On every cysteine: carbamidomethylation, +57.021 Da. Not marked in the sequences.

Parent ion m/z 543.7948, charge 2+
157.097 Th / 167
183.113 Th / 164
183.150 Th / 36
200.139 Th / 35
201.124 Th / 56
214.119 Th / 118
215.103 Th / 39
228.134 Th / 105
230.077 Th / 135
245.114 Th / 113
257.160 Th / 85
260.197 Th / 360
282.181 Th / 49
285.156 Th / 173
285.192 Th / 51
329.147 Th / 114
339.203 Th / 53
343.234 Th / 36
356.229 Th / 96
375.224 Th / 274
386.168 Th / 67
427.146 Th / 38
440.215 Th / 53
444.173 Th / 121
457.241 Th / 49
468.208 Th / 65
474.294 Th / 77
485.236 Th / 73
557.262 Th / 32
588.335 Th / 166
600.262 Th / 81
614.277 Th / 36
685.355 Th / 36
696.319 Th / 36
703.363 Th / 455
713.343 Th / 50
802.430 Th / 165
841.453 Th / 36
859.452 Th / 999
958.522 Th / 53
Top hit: AGVGVDNVDLK
Posterior probability: 99%
Next best: -
Theoretical neutral mass: 1085.5717 Da | Precursor error: +3.1 ppm | Matched intensity: 76% | Precursor neutral mass: 1085.575 Da
Peak identities:
157.097: int GV
200.139: a3
214.119: int NV
215.103: int VD
228.134: b3
230.077: int DN
257.160: a4
260.197: y2
285.156: b4
329.147: int VDN
375.224: y3
386.168: int GVDN
444.173: int DNVD
474.294: y4
588.335: y5
685.355: y6-H2O
703.363: y6
802.430: y7
859.452: y8
958.522: y9

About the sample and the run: The digesting enzyme was trypsin. The mass spectrometer used for acquisition was Q Exactive.